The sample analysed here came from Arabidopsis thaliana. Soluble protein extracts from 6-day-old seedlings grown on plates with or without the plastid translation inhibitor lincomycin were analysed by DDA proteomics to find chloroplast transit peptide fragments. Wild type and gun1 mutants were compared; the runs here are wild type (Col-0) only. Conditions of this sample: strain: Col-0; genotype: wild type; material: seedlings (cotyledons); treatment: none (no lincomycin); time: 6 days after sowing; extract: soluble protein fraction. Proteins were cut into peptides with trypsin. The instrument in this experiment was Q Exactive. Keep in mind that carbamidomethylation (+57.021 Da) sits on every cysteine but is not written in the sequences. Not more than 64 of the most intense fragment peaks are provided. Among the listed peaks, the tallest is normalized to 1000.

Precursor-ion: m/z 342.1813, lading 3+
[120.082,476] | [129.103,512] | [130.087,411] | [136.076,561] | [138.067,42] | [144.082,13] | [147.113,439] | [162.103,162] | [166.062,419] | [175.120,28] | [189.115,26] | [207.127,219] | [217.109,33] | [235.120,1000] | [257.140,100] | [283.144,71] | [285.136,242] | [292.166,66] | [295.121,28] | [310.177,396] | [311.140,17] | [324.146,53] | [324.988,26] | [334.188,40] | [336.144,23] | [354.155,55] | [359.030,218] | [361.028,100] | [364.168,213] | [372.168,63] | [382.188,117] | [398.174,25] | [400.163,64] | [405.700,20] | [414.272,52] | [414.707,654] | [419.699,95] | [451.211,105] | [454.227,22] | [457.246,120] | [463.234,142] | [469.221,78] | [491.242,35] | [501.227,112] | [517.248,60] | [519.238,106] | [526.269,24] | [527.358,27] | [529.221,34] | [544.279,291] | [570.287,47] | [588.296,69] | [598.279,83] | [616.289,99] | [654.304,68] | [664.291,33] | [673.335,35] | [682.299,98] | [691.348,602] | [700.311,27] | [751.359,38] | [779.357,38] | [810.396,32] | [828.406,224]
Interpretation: VPHFSFYK (high)
Elemental formula: C52H69N11O11 | Theoretical neutral mass: 1023.5178 Da | Explained intensity: 73% | Bonds covered: 7 of 7 | Observed mass: 1023.522 Da | Residues the ladder does not order: none
Explained peaks: imm(F) = 120.082; y1-H2O = 129.103; y1-NH3 = 130.087; imm(Y) = 136.076; y1 = 147.113; internal-PH = 235.120; internal-HF-CO = 257.140; internal-FY-CO = 283.144; internal-HF = 285.136; y2-H2O = 292.166; y2 = 310.177; internal-FY = 311.140; b3 = 334.188; internal-HFS-H2O = 354.155; internal-HFS = 372.168; internal-PHF = 382.188; internal-SFY = 398.174; y6-H2O²⁺ = 405.700; y6²⁺ = 414.707; y7-H2O²⁺ = 454.227; y3 = 457.246; y7²⁺ = 463.234; internal-PHFS = 469.221; internal-HFSF = 519.238; y4-H2O = 526.269; y4 = 544.279; internal-PHFSF = 616.289; y5-H2O = 673.335; y5 = 691.348; internal-PHFSFY = 779.357; y6-H2O = 810.396; y6 = 828.406